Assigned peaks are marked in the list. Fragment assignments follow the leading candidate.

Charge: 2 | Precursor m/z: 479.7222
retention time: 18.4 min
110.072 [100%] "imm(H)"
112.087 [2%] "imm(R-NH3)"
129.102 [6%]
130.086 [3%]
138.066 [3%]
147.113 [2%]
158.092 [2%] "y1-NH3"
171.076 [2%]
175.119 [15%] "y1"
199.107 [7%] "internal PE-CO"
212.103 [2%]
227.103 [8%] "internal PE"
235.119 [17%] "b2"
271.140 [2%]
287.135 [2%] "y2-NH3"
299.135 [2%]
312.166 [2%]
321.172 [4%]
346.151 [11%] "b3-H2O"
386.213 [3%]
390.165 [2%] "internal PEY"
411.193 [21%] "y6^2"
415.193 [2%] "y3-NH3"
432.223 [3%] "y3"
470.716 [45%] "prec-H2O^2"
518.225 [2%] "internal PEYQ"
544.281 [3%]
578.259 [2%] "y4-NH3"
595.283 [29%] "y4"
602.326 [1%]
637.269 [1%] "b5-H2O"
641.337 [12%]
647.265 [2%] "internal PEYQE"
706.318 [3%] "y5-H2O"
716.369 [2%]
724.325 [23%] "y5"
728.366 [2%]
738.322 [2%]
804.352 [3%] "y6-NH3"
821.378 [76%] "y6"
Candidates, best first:
1. HPEYQER [very strong]
Modifications: none
Molecular formula: C41H59N13O14
Order not fixed by the main ion series: Q5-E6
Likely interfering peptide: AGTSPGTPNR [z=2] - y3 386.213, y5 544.281, y6 641.337, y7 728.366

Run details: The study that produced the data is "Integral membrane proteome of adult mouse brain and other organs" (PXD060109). Material from Mus musculus was analysed. Experimental condition: genotype: wild type; material: intestine; extract: integral membrane fraction (carbonate-extracted); time: adult. enzyme=trypsin.